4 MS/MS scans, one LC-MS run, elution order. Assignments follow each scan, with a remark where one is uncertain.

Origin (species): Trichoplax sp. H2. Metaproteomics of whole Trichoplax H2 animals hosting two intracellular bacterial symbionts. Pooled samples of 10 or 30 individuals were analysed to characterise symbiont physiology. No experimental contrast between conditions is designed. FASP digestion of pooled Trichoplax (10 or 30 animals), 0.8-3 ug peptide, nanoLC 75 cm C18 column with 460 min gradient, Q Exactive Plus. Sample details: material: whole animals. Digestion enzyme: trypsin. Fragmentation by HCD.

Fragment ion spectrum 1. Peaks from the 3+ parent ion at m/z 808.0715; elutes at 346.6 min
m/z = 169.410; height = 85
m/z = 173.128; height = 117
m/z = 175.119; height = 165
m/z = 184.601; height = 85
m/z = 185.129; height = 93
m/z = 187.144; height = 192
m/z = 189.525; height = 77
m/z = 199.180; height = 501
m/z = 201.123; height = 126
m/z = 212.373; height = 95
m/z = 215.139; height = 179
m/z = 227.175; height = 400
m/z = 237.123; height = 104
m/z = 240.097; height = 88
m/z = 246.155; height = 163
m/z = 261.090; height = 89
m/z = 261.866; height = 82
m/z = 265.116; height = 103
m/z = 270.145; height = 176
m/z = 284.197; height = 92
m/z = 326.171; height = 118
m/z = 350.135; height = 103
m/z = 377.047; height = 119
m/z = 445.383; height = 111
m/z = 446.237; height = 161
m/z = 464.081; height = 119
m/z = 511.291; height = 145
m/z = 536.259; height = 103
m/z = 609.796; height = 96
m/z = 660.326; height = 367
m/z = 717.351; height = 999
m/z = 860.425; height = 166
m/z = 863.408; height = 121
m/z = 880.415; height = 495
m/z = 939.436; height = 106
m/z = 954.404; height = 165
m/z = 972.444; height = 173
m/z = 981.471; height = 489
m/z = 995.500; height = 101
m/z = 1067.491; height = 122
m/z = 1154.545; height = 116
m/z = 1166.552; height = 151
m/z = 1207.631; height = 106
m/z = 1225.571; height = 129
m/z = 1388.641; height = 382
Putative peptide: VTSIQ[Deamidated]PGDVSTEILTYGVDAEAR
Assignment confidence: 0.45
Lower-ranked matches: VTSIQPGDVSTEILTYGVDAEAR selected as M+1 (prob. 0.40)
A deamidated peptide is hard to tell from a heavier isotope of the unmodified one.
Measured neutral mass: 2421.193 Da
Identified fragments (top candidate):
m/z = 169.410; height = 85; id = none
m/z = 173.128; height = 117; id = a2
m/z = 175.119; height = 165; id = y1
m/z = 184.601; height = 85; id = none
m/z = 185.129; height = 93; id = none
m/z = 187.144; height = 192; id = LT-28 internal
m/z = 189.525; height = 77; id = none
m/z = 199.180; height = 501; id = IL-28 internal
m/z = 201.123; height = 126; id = b2
m/z = 212.373; height = 95; id = none
m/z = 215.139; height = 179; id = LT internal
m/z = 227.175; height = 400; id = IL internal
m/z = 237.123; height = 104; id = TY-28 internal
m/z = 240.097; height = 88; id = none
m/z = 246.155; height = 163; id = y2
m/z = 261.090; height = 89; id = none
m/z = 261.866; height = 82; id = none
m/z = 265.116; height = 103; id = TY internal
m/z = 270.145; height = 176; id = b3-18
m/z = 284.197; height = 92; id = none
m/z = 326.171; height = 118; id = none
m/z = 350.135; height = 103; id = none
m/z = 377.047; height = 119; id = none
m/z = 445.383; height = 111; id = none
m/z = 446.237; height = 161; id = y4
m/z = 464.081; height = 119; id = none
m/z = 511.291; height = 145; id = none
m/z = 536.259; height = 103; id = none
m/z = 609.796; height = 96; id = none
m/z = 660.326; height = 367; id = y6
m/z = 717.351; height = 999; id = y7
m/z = 860.425; height = 166; id = none
m/z = 863.408; height = 121; id = none
m/z = 880.415; height = 495; id = y8
m/z = 939.436; height = 106; id = none
m/z = 954.404; height = 165; id = none
m/z = 972.444; height = 173; id = none
m/z = 981.471; height = 489; id = y9
m/z = 995.500; height = 101; id = none
m/z = 1067.491; height = 122; id = none
m/z = 1154.545; height = 116; id = none
m/z = 1166.552; height = 151; id = none
m/z = 1207.631; height = 106; id = y11
m/z = 1225.571; height = 129; id = none
m/z = 1388.641; height = 382; id = none

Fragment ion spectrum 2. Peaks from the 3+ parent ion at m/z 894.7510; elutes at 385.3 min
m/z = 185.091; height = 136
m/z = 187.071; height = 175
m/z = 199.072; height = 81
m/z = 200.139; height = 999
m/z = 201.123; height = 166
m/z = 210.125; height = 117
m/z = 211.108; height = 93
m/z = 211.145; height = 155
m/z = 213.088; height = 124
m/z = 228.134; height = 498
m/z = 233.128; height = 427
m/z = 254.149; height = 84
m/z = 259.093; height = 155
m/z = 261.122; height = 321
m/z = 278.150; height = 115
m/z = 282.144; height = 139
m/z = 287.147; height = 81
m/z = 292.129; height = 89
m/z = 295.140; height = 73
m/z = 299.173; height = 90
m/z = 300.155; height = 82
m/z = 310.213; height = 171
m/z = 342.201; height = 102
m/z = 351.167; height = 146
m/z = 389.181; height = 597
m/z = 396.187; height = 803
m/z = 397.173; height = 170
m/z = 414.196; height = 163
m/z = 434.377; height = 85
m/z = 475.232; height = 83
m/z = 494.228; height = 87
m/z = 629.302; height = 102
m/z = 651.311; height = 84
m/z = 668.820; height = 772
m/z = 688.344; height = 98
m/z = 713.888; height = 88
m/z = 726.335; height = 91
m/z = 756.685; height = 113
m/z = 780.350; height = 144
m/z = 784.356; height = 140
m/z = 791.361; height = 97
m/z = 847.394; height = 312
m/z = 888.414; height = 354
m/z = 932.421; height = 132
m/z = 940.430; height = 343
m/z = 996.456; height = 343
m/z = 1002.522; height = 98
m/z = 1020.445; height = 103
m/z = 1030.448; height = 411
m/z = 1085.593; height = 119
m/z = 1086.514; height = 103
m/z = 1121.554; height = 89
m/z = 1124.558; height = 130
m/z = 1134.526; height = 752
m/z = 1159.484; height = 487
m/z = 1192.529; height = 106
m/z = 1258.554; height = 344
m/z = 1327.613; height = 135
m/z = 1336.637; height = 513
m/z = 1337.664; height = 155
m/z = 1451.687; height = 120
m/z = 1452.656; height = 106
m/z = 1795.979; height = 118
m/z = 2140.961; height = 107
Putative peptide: QVADPYQWLEDPDSEETREFVK selected as M+1
Assignment confidence: 0.90
Backbone bonds with an ion: 8 of 21; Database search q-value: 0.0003; Measured neutral mass: 2681.231 Da (M+1 peak); Order not shown by the fragments: Q1-V2, P5-Q7, L9-E10, P12-D13, S14-K22
Identified fragments:
m/z = 185.091; height = 136; id = DP-28 internal
m/z = 187.071; height = 175; id = AD internal
m/z = 199.072; height = 81; id = none
m/z = 200.139; height = 999; id = a2
m/z = 201.123; height = 166; id = none
m/z = 210.125; height = 117; id = b2-18
m/z = 211.108; height = 93; id = b2-17
m/z = 211.145; height = 155; id = none
m/z = 213.088; height = 124; id = DP internal
m/z = 228.134; height = 498; id = b2
m/z = 233.128; height = 427; id = PY-28 internal
m/z = 254.149; height = 84; id = none
m/z = 259.093; height = 155; id = EE internal
m/z = 261.122; height = 321; id = PY internal
m/z = 278.150; height = 115; id = none
m/z = 282.144; height = 139; id = b3-17
m/z = 287.147; height = 81; id = none
m/z = 292.129; height = 89; id = YQ internal
m/z = 295.140; height = 73; id = none
m/z = 299.173; height = 90; id = b3
m/z = 300.155; height = 82; id = none
m/z = 310.213; height = 171; id = none
m/z = 342.201; height = 102; id = none
m/z = 351.167; height = 146; id = none
m/z = 389.181; height = 597; id = PYQ internal
m/z = 396.187; height = 803; id = b4-18
m/z = 397.173; height = 170; id = b4-17
m/z = 414.196; height = 163; id = b4
m/z = 434.377; height = 85; id = none
m/z = 475.232; height = 83; id = none
m/z = 494.228; height = 87; id = b5-17
m/z = 629.302; height = 102; id = none
m/z = 651.311; height = 84; id = none
m/z = 668.820; height = 772; id = y11^2
m/z = 688.344; height = 98; id = PYQWL internal
m/z = 713.888; height = 88; id = none
m/z = 726.335; height = 91; id = y12^2
m/z = 756.685; height = 113; id = none
m/z = 780.350; height = 144; id = none
m/z = 784.356; height = 140; id = b7-18
m/z = 791.361; height = 97; id = none
m/z = 847.394; height = 312; id = y14^2
m/z = 888.414; height = 354; id = precursor-18^3
m/z = 932.421; height = 132; id = none
m/z = 940.430; height = 343; id = y15^2
m/z = 996.456; height = 343; id = none
m/z = 1002.522; height = 98; id = none
m/z = 1020.445; height = 103; id = none
m/z = 1030.448; height = 411; id = none
m/z = 1085.593; height = 119; id = none
m/z = 1086.514; height = 103; id = none
m/z = 1121.554; height = 89; id = none
m/z = 1124.558; height = 130; id = y9
m/z = 1134.526; height = 752; id = y18^2
m/z = 1159.484; height = 487; id = none
m/z = 1192.529; height = 106; id = none
m/z = 1258.554; height = 344; id = none
m/z = 1327.613; height = 135; id = b11-18
m/z = 1336.637; height = 513; id = y11
m/z = 1337.664; height = 155; id = none
m/z = 1451.687; height = 120; id = none
m/z = 1452.656; height = 106; id = none
m/z = 1795.979; height = 118; id = none
m/z = 2140.961; height = 107; id = none

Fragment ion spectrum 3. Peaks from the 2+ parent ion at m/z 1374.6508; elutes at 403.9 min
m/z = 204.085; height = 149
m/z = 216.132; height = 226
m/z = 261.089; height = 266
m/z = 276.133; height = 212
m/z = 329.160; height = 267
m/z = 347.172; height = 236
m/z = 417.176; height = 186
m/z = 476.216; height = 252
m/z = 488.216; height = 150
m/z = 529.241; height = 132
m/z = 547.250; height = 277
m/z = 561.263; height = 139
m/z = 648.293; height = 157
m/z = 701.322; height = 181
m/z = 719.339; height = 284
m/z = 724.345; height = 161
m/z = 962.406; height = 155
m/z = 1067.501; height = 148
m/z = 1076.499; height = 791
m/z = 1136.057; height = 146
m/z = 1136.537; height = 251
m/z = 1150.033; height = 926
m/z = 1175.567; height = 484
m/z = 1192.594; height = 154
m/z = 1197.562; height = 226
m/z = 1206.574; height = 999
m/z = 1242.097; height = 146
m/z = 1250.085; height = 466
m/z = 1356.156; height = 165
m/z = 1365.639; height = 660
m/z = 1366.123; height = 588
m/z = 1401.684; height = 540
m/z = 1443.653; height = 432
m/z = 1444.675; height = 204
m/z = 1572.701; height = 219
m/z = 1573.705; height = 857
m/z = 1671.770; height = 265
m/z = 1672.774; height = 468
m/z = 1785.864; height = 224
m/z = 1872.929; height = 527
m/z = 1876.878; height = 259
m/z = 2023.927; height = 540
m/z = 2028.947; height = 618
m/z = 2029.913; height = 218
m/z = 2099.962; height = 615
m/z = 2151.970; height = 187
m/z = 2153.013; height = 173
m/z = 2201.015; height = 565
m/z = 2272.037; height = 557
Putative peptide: SKMEATAN[Deamidated]ELVEERDTAFQFLSTE selected as M+1
Assignment confidence: 0.85
Backbone bonds with an ion: 15 of 23; Measured neutral mass: 2747.287 Da (M+1 peak); Order not shown by the fragments: S1-K2, N8-L10, E13-A17, T23-E24
Identified fragments:
m/z = 204.085; height = 149; id = none
m/z = 216.132; height = 226; id = b2
m/z = 261.089; height = 266; id = ME internal
m/z = 276.133; height = 212; id = FQ internal
m/z = 329.160; height = 267; id = b3-18
m/z = 347.172; height = 236; id = b3
m/z = 417.176; height = 186; id = none
m/z = 476.216; height = 252; id = b4
m/z = 488.216; height = 150; id = none
m/z = 529.241; height = 132; id = b5-18
m/z = 547.250; height = 277; id = b5
m/z = 561.263; height = 139; id = none
m/z = 648.293; height = 157; id = b6
m/z = 701.322; height = 181; id = b7-18
m/z = 719.339; height = 284; id = b7
m/z = 724.345; height = 161; id = y6
m/z = 962.406; height = 155; id = none
m/z = 1067.501; height = 148; id = b19-18^2
m/z = 1076.499; height = 791; id = b10
m/z = 1136.057; height = 146; id = none
m/z = 1136.537; height = 251; id = y20^2
m/z = 1150.033; height = 926; id = b20^2
m/z = 1175.567; height = 484; id = b11
m/z = 1192.594; height = 154; id = none
m/z = 1197.562; height = 226; id = b21-18^2
m/z = 1206.574; height = 999; id = b21^2
m/z = 1242.097; height = 146; id = none
m/z = 1250.085; height = 466; id = b22^2
m/z = 1356.156; height = 165; id = none
m/z = 1365.639; height = 660; id = precursor-17^2
m/z = 1366.123; height = 588; id = none
m/z = 1401.684; height = 540; id = none
m/z = 1443.653; height = 432; id = y12
m/z = 1444.675; height = 204; id = none
m/z = 1572.701; height = 219; id = y13
m/z = 1573.705; height = 857; id = y13 13C
m/z = 1671.770; height = 265; id = y14
m/z = 1672.774; height = 468; id = y14 13C
m/z = 1785.864; height = 224; id = none
m/z = 1872.929; height = 527; id = none
m/z = 1876.878; height = 259; id = b17
m/z = 2023.927; height = 540; id = b18
m/z = 2028.947; height = 618; id = y17
m/z = 2029.913; height = 218; id = none
m/z = 2099.962; height = 615; id = y18
m/z = 2151.970; height = 187; id = b19
m/z = 2153.013; height = 173; id = none
m/z = 2201.015; height = 565; id = y19
m/z = 2272.037; height = 557; id = y20

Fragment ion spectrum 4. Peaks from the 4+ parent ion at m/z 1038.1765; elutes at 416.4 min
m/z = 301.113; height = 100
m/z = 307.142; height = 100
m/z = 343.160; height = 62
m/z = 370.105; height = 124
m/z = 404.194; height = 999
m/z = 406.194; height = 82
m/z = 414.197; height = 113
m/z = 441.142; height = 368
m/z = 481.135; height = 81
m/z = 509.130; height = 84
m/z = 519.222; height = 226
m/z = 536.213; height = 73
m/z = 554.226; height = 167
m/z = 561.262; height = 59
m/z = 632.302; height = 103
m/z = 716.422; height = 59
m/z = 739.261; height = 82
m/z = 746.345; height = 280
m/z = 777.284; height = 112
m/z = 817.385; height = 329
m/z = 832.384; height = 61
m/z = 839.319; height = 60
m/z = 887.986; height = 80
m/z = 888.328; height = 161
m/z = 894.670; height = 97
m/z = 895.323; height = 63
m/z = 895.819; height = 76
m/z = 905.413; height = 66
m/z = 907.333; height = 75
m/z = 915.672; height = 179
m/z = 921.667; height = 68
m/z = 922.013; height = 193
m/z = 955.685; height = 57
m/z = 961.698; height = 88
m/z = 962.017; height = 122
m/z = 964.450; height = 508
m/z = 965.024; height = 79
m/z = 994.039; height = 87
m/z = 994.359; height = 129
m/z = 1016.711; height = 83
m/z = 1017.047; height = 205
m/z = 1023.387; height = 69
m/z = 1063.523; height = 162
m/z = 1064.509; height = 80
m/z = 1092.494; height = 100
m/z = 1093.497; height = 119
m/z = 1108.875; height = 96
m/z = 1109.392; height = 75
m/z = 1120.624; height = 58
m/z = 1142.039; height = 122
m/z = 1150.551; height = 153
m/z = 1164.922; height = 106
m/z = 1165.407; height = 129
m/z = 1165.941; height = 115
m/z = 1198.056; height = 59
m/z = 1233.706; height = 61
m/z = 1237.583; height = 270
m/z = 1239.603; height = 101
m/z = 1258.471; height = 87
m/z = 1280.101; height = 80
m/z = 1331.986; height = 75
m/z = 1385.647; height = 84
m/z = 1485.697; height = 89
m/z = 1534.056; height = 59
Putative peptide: C[Carbamidomethyl]SDYQ[Deamidated]ASHTMEHEVDC[Carbamidomethyl]HELWM[Oxidation]TFSSVFANLDPC[Carbamidomethyl]K selected as M+1
Assignment confidence: 0.75
Lower-ranked matches: C[Carbamidomethyl]SDYQASHTMEHEVDC[Carbamidomethyl]HELWM[Oxidation]TFSSVFANLDPC[Carbamidomethyl]K selected as M+2 (prob. 0.10)
A deamidated peptide is hard to tell from a heavier isotope of the unmodified one.
Measured neutral mass: 4148.677 Da (M+1 peak)
Identified fragments (top candidate):
m/z = 301.113; height = 100; id = none
m/z = 307.142; height = 100; id = y2
m/z = 343.160; height = 62; id = NLD internal
m/z = 370.105; height = 124; id = none
m/z = 404.194; height = 999; id = y3
m/z = 406.194; height = 82; id = none
m/z = 414.197; height = 113; id = ANLD internal
m/z = 441.142; height = 368; id = none
m/z = 481.135; height = 81; id = none
m/z = 509.130; height = 84; id = none
m/z = 519.222; height = 226; id = y4
m/z = 536.213; height = 73; id = none
m/z = 554.226; height = 167; id = none
m/z = 561.262; height = 59; id = none
m/z = 632.302; height = 103; id = y5
m/z = 716.422; height = 59; id = none
m/z = 739.261; height = 82; id = none
m/z = 746.345; height = 280; id = y6
m/z = 777.284; height = 112; id = none
m/z = 817.385; height = 329; id = y7
m/z = 832.384; height = 61; id = none
m/z = 839.319; height = 60; id = none
m/z = 887.986; height = 80; id = none
m/z = 888.328; height = 161; id = none
m/z = 894.670; height = 97; id = none
m/z = 895.323; height = 63; id = none
m/z = 895.819; height = 76; id = none
m/z = 905.413; height = 66; id = none
m/z = 907.333; height = 75; id = none
m/z = 915.672; height = 179; id = none
m/z = 921.667; height = 68; id = none
m/z = 922.013; height = 193; id = none
m/z = 955.685; height = 57; id = none
m/z = 961.698; height = 88; id = none
m/z = 962.017; height = 122; id = none
m/z = 964.450; height = 508; id = y8
m/z = 965.024; height = 79; id = none
m/z = 994.039; height = 87; id = none
m/z = 994.359; height = 129; id = none
m/z = 1016.711; height = 83; id = none
m/z = 1017.047; height = 205; id = none
m/z = 1023.387; height = 69; id = none
m/z = 1063.523; height = 162; id = y9
m/z = 1064.509; height = 80; id = none
m/z = 1092.494; height = 100; id = none
m/z = 1093.497; height = 119; id = none
m/z = 1108.875; height = 96; id = none
m/z = 1109.392; height = 75; id = b18^2
m/z = 1120.624; height = 58; id = none
m/z = 1142.039; height = 122; id = none
m/z = 1150.551; height = 153; id = y10
m/z = 1164.922; height = 106; id = none
m/z = 1165.407; height = 129; id = none
m/z = 1165.941; height = 115; id = b19^2
m/z = 1198.056; height = 59; id = none
m/z = 1233.706; height = 61; id = none
m/z = 1237.583; height = 270; id = y11
m/z = 1239.603; height = 101; id = none
m/z = 1258.471; height = 87; id = none
m/z = 1280.101; height = 80; id = none
m/z = 1331.986; height = 75; id = none
m/z = 1385.647; height = 84; id = none
m/z = 1485.697; height = 89; id = y13
m/z = 1534.056; height = 59; id = none